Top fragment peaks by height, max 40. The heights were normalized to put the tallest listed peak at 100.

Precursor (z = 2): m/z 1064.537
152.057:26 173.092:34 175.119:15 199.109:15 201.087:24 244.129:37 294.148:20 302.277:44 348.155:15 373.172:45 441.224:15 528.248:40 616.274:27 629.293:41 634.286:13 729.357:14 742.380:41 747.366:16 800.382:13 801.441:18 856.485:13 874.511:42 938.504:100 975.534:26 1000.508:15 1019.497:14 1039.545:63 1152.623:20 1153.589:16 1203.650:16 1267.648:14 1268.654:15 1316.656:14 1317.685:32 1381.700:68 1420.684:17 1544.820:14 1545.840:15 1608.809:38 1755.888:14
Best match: TAAEFGGINDITPVLTSFM(+15.99)K (0.99)
PTMs: oxidation on M19 | Chemical formula: C95H150N22O31S | Theoretical neutral mass: 2127.0558 Da | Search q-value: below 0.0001 | Protein: Uncharacterized protein (Esi_0133_0038, D7FJD9) | Position in protein: 117-136 | Species: Ectocarpus siliculosus | Order not fixed by the main ion series: T1-A2, P13-V14, M19-K20
Fragment annotation:
152.057 26 ?
173.092 34 b2
175.119 15 ?
199.109 15 TP internal
201.087 24 AE internal
244.129 37 b3
294.148 20 y2
302.277 44 ?
348.155 15 AEF internal
373.172 45 b4
441.224 15 y3
528.248 40 y4
616.274 27 b7-18
629.293 41 y5
634.286 13 b7
729.357 14 b8-18
742.380 41 y6
747.366 16 b8
800.382 13 ?
801.441 18 ?
856.485 13 ?
874.511 42 ?
938.504 100 y8
975.534 26 ?
1000.508 15 ?
1019.497 14 ?
1039.545 63 y9
1152.623 20 y10
1153.589 16 ?
1203.650 16 ?
1267.648 14 y11
1268.654 15 y11 iso1
1316.656 14 ?
1317.685 32 ?
1381.700 68 y12
1420.684 17 ?
1544.820 14 ?
1545.840 15 ?
1608.809 38 y15
1755.888 14 y16

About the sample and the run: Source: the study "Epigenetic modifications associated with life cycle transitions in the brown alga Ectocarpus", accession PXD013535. The sample derives from Ectocarpus siliculosus. The sample: strain: Ec32; material: histones from isolated nuclei; extract: acid-extracted histones, SDS-PAGE gel band, protease digest. Peptides were generated by digestion with trypsin. MS2 spectra: HCD, acquired on Q Exactive HF-X.